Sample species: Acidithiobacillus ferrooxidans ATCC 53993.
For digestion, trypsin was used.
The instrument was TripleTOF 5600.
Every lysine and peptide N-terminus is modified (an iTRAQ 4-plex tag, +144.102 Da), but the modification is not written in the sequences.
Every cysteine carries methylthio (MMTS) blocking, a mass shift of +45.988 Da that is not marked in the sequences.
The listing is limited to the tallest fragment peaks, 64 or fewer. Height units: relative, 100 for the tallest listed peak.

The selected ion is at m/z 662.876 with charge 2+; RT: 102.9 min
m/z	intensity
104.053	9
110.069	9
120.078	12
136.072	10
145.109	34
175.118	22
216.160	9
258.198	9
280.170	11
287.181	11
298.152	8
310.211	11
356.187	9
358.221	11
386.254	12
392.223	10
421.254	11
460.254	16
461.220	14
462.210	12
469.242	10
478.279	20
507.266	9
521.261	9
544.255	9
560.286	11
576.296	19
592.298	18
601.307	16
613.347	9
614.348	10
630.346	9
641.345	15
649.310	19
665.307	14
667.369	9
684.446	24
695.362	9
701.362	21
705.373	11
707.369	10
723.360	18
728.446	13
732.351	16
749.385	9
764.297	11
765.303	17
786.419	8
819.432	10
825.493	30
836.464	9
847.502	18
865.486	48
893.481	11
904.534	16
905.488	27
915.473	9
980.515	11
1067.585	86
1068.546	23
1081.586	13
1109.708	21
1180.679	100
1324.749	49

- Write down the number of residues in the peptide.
  The peptide is 10 residues long.

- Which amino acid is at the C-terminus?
  R (arginine).

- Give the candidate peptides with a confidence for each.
  LYGYPVTVLR
How sure: highly likely

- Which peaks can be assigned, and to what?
  cleaved tag	145.109
y1	175.118
b1	258.198
b2	421.254
b3	478.279
a4	613.347
b4	641.345
y6	684.446
y7	847.502
y8	904.534
y9	1067.585

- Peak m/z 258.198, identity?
  Assignment for m/z 258.198: b1, i.e. the first residue (L), charge 1+.

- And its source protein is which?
  Metal ABC transporter ATP-binding protein (DN052_04640, A0A2W1K6A7), residues 234 to 243.

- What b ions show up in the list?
  b1, b2, b3 and b4.

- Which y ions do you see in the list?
  y1, y6, y7, y8 and y9.